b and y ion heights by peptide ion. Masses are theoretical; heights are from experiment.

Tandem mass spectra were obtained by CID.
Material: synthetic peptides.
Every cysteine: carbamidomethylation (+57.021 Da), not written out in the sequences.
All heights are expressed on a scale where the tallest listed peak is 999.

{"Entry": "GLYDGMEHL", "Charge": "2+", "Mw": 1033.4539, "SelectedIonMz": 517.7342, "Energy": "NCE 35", "ions": {"171.113": [128, "b(2)"],"265.126": [5, "y(4)(2+)"],"269.161": [42, "y(2)"],"293.636": [2, "y(5)(2+)"],"334.176": [151, "b(3)"],"351.150": [4, "y(6)(2+)"],"398.203": [102, "y(3)"],"432.681": [999, "y(7)(2+)"],"449.203": [182, "b(4)"],"489.223": [74, "y(8)(2+)"],"506.225": [47, "b(5)"],"529.244": [67, "y(4)"],"586.265": [400, "y(5)"],"637.265": [55, "b(6)"],"701.292": [547, "y(6)"],"766.308": [32, "b(7)"],"864.356": [751, "y(7)"],"903.367": [72, "b(8)"]}}

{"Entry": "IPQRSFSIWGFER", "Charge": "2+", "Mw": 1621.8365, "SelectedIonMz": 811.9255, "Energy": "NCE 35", "ions": {"304.162": [75, "y(2)"],"339.203": [33, "b(3)"],"365.206": [145, "b(6)(2+)"],"404.211": [18, "y(6)(2+)"],"408.722": [20, "b(7)(2+)"],"451.230": [58, "y(3)"],"465.264": [17, "b(8)(2+)"],"495.304": [207, "b(4)"],"508.251": [336, "y(4)"],"521.261": [33, "y(8)(2+)"],"558.303": [40, "b(9)(2+)"],"582.336": [110, "b(5)"],"586.814": [133, "b(10)(2+)"],"642.828": [474, "y(10)(2+)"],"660.348": [133, "b(11)(2+)"],"694.331": [482, "y(5)"],"706.857": [300, "y(11)(2+)"],"724.870": [96, "b(12)(2+)"],"729.404": [176, "b(6)"],"755.383": [401, "y(12)(2+)"],"807.415": [37, "y(6)"],"816.436": [110, "b(7)"],"894.447": [340, "y(7)"],"929.520": [392, "b(8)"],"1041.515": [321, "y(8)"],"1115.600": [362, "b(9)"],"1128.547": [999, "y(9)"],"1172.621": [203, "b(10)"],"1284.648": [73, "y(10)"],"1319.690": [176, "b(11)"],"1412.707": [14, "y(11)"],"1448.732": [737, "b(12)"]}}

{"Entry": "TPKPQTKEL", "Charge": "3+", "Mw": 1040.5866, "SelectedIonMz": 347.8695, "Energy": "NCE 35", "ions": {"132.102": [9, "y(1)"],"195.123": [1, "y(3)(2+)"],"199.108": [8, "b(2)"],"245.647": [3, "y(4)(2+)"],"261.145": [3, "y(2)"],"276.661": [4, "b(5)(2+)"],"309.676": [3, "y(5)(2+)"],"327.184": [88, "b(6)(2+)"],"327.203": [88, "b(3)"],"358.203": [6, "y(6)(2+)"],"389.239": [7, "y(3)"],"391.232": [9, "b(7)(2+)"],"422.250": [75, "y(7)(2+)"],"424.255": [3, "b(4)"],"455.753": [39, "b(8)(2+)"],"470.777": [999, "y(8)(2+)"],"490.287": [26, "y(4)"],"552.314": [2, "b(5)"],"618.346": [1, "y(5)"],"653.362": [1, "b(6)"],"715.398": [38, "y(6)"],"781.457": [1, "b(7)"]}}

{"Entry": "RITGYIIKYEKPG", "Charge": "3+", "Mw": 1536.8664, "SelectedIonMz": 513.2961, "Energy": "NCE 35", "ions": {"173.092": [271, "y(2)"],"270.192": [8, "b(2)"],"296.166": [8, "b(5)(2+)"],"297.150": [41, "y(5)(2+)"],"301.187": [106, "y(3)"],"352.708": [123, "b(6)(2+)"],"361.198": [252, "y(6)(2+)"],"371.240": [9, "b(3)"],"409.250": [15, "b(7)(2+)"],"417.740": [166, "y(7)(2+)"],"428.262": [63, "b(4)"],"430.230": [106, "y(4)"],"473.298": [4, "b(8)(2+)"],"474.282": [25, "y(8)(2+)"],"554.829": [153, "b(9)(2+)"],"555.813": [19, "y(9)(2+)"],"584.324": [7, "y(10)(2+)"],"591.325": [500, "b(5)"],"593.293": [889, "y(5)"],"619.351": [272, "b(10)(2+)"],"634.848": [21, "y(11)(2+)"],"683.398": [843, "b(11)(2+)"],"691.390": [30, "y(12)(2+)"],"704.409": [999, "b(6)"],"721.388": [562, "y(6)"],"731.924": [3, "b(12)(2+)"],"817.493": [899, "b(7)"],"834.472": [181, "y(7)"],"945.588": [136, "b(8)"],"947.556": [25, "y(8)"],"1108.651": [48, "b(9)"],"1110.619": [4, "y(9)"],"1167.641": [3, "y(10)"],"1237.694": [23, "b(10)"],"1268.688": [3, "y(11)"]}}

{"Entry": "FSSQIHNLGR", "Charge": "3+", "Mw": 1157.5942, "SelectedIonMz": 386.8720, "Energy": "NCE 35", "ions": {"116.574": [1, "y(2)(2+)"],"173.116": [5, "y(3)(2+)"],"175.119": [9, "y(1)"],"230.137": [3, "y(4)(2+)"],"232.140": [9, "y(2)"],"235.108": [110, "b(2)"],"298.667": [26, "y(5)(2+)"],"322.140": [2, "b(3)"],"345.224": [11, "y(3)"],"350.674": [18, "b(6)(2+)"],"355.209": [52, "y(6)(2+)"],"407.696": [3, "b(7)(2+)"],"419.238": [14, "y(7)(2+)"],"450.198": [8, "b(4)"],"459.267": [39, "y(4)"],"462.754": [999, "y(8)(2+)"],"492.749": [1, "b(9)(2+)"],"506.270": [711, "y(9)(2+)"],"563.282": [4, "b(5)"],"596.326": [28, "y(5)"],"700.341": [1, "b(6)"],"709.410": [13, "y(6)"],"814.384": [1, "b(7)"],"837.469": [1, "y(7)"]}}

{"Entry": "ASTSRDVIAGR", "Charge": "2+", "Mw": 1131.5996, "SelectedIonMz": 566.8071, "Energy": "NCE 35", "ions": {"175.119": [105, "y(1)"],"232.140": [90, "y(2)"],"252.132": [8, "b(5)(2+)"],"258.169": [107, "y(5)(2+)"],"260.124": [9, "b(3)"],"303.178": [200, "y(3)"],"309.646": [19, "b(6)(2+)"],"347.156": [25, "b(4)"],"359.180": [48, "b(7)(2+)"],"393.733": [57, "y(7)(2+)"],"416.262": [285, "y(4)"],"437.249": [199, "y(8)(2+)"],"487.773": [135, "y(9)(2+)"],"503.257": [252, "b(5)"],"515.330": [999, "y(5)"],"531.289": [151, "y(10)(2+)"],"618.284": [853, "b(6)"],"630.357": [342, "y(6)"],"717.353": [257, "b(7)"],"786.458": [72, "y(7)"],"830.437": [373, "b(8)"],"873.490": [66, "y(8)"],"901.474": [220, "b(9)"],"958.495": [370, "b(10)"],"974.538": [6, "y(9)"],"1061.570": [2, "y(10)"]}}

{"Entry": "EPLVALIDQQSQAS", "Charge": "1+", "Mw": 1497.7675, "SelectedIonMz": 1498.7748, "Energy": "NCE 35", "ions": {"510.292": [9, "b(5)"],"520.236": [4, "y(5)"],"623.376": [52, "b(6)"],"648.295": [22, "y(6)"],"736.460": [122, "b(7)"],"763.322": [28, "y(7)"],"851.487": [81, "b(8)"],"876.406": [44, "y(8)"],"979.546": [115, "b(9)"],"989.490": [67, "y(9)"],"1060.527": [74, "y(10)"],"1107.604": [239, "b(10)"],"1159.595": [44, "y(11)"],"1194.636": [111, "b(11)"],"1272.679": [9, "y(12)"],"1322.695": [406, "b(12)"],"1393.732": [999, "b(13)"]}}

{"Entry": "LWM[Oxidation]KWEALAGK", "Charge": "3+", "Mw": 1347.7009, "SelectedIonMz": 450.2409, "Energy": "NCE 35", "ions": {"138.089": [1, "y(3)(2+)"],"147.113": [12, "y(1)"],"194.631": [12, "y(4)(2+)"],"204.134": [23, "y(2)"],"230.150": [8, "y(5)(2+)"],"275.171": [81, "y(3)"],"288.154": [40, "b(4)(2+)"],"300.171": [267, "b(2)"],"381.194": [35, "b(5)(2+)"],"387.711": [27, "y(7)(2+)"],"388.255": [125, "y(4)"],"447.206": [1, "b(3)"],"451.758": [1, "y(8)(2+)"],"459.293": [155, "y(5)"],"481.234": [55, "b(7)(2+)"],"525.276": [999, "y(9)(2+)"],"537.776": [37, "b(8)(2+)"],"573.294": [29, "b(9)(2+)"],"575.301": [63, "b(4)"],"588.335": [92, "y(6)"],"601.805": [27, "b(10)(2+)"],"618.316": [843, "y(10)(2+)"],"761.380": [11, "b(5)"],"774.414": [61, "y(7)"],"890.423": [7, "b(6)"],"902.509": [11, "y(8)"],"961.460": [16, "b(7)"],"1049.545": [1, "y(9)"],"1074.544": [2, "b(8)"]}}

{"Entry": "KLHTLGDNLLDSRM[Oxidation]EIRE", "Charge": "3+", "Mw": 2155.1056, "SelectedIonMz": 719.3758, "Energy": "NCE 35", "ions": {"209.126": [1, "y(3)(2+)"],"242.186": [41, "b(2)"],"297.192": [4, "b(5)(2+)"],"304.162": [19, "y(2)"],"347.165": [2, "y(5)(2+)"],"379.245": [85, "b(3)"],"383.216": [9, "b(7)(2+)"],"417.246": [307, "y(3)"],"425.216": [13, "y(6)(2+)"],"440.238": [14, "b(8)(2+)"],"468.732": [844, "y(7)(2+)"],"480.293": [28, "b(4)"],"496.780": [29, "b(9)(2+)"],"526.245": [25, "y(8)(2+)"],"546.288": [31, "y(4)"],"553.322": [13, "b(10)(2+)"],"582.788": [27, "y(9)(2+)"],"593.377": [98, "b(5)"],"610.835": [7, "b(11)(2+)"],"639.330": [819, "y(10)(2+)"],"650.398": [26, "b(6)"],"654.351": [47, "b(12)(2+)"],"696.351": [440, "y(11)(2+)"],"732.402": [13, "b(13)(2+)"],"753.865": [35, "y(12)(2+)"],"765.425": [115, "b(7)"],"782.375": [552, "y(13)(2+)"],"805.920": [10, "b(14)(2+)"],"838.917": [681, "y(14)(2+)"],"849.425": [26, "y(6)"],"870.441": [320, "b(15)(2+)"],"879.468": [15, "b(8)"],"889.441": [999, "y(15)(2+)"],"926.983": [103, "b(16)(2+)"],"936.457": [64, "y(7)"],"957.971": [626, "y(16)(2+)"],"992.552": [22, "b(9)"],"1005.033": [20, "b(17)(2+)"],"1014.513": [249, "y(17)(2+)"],"1051.484": [10, "y(8)"],"1105.636": [15, "b(10)"],"1164.568": [5, "y(9)"],"1220.663": [206, "b(11)"],"1277.652": [1, "y(10)"],"1307.695": [3, "b(12)"],"1391.695": [5, "y(11)"],"1563.743": [1, "y(13)"]}}